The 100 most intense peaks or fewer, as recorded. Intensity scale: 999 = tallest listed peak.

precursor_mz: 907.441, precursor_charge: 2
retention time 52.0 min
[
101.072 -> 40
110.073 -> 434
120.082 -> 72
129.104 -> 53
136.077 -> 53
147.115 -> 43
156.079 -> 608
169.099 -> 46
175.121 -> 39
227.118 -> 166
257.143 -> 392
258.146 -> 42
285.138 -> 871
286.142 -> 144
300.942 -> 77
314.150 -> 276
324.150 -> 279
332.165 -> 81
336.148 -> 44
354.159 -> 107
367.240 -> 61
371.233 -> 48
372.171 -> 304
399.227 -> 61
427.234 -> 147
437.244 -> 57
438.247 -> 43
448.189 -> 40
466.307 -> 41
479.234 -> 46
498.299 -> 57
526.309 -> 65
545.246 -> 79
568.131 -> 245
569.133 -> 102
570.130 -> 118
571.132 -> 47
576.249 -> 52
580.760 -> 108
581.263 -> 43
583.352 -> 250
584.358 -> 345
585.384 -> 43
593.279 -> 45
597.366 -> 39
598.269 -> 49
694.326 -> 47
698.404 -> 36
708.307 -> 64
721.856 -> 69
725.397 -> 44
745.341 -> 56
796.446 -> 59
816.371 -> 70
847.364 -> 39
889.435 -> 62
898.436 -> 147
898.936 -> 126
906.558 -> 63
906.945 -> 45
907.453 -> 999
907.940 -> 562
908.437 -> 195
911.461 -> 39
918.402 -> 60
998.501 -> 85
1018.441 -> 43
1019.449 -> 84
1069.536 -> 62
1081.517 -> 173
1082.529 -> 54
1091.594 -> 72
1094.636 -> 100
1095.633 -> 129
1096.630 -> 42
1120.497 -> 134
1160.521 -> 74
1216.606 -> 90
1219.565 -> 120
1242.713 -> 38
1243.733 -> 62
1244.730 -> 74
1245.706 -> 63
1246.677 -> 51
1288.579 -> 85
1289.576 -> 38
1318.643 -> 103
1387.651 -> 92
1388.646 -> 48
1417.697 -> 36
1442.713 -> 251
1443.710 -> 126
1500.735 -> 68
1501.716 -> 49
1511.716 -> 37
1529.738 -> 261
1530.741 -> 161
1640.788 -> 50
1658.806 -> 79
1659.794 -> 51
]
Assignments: imm(Q) (101.072), imm(H) (110.073), imm(F) (120.082), y1 (156.079), y2 (227.118), a2 (257.143), a2 isotope (258.146), b2 (285.138), b2 isotope (286.142), y3 (314.150), int FSP (332.165), b3-H2O (354.159), int VLSA (371.233), b3 (372.171), y4 (427.234), y5 (526.309), b10++ (545.246), b11++ (580.760), b11++ isotope (581.263), b5 (598.269), b13++ (694.326), y14++ (721.856), y7 (725.397), b6 (745.341), y8 (796.446), b7 (816.371), p-H2O++ (898.436), p-H2O++ isotope (898.936), y9 (911.461), y10 (998.501), b9 (1018.441), y11 (1069.536), b11 (1160.521), y12 (1216.606), b12 (1288.579), b12 isotope (1289.576), b13 (1387.651), b13 isotope (1388.646), y14 (1442.713), y14 isotope (1443.710), b14 (1500.735), y15-H2O (1511.716), y15 (1529.738), y15 isotope (1530.741), b16-H2O (1640.788), b16 (1658.806)
Candidates:
* HFSPEFASDAAQVLSAH	very strong
Modified residues: none
Calculated monoisotopic mass: 1812.8431 Da
Share of listed intensity explained: 52%
Backbone bonds with an ion: 14 of 16
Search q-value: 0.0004
Precursor neutral mass: 1812.867 Da
Order not shown by the fragments: H1-F2, P4-E5

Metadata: Peptides were generated by digestion with trypsin. Spectra were acquired by HCD fragmentation; the instrument was Q Exactive HF-X.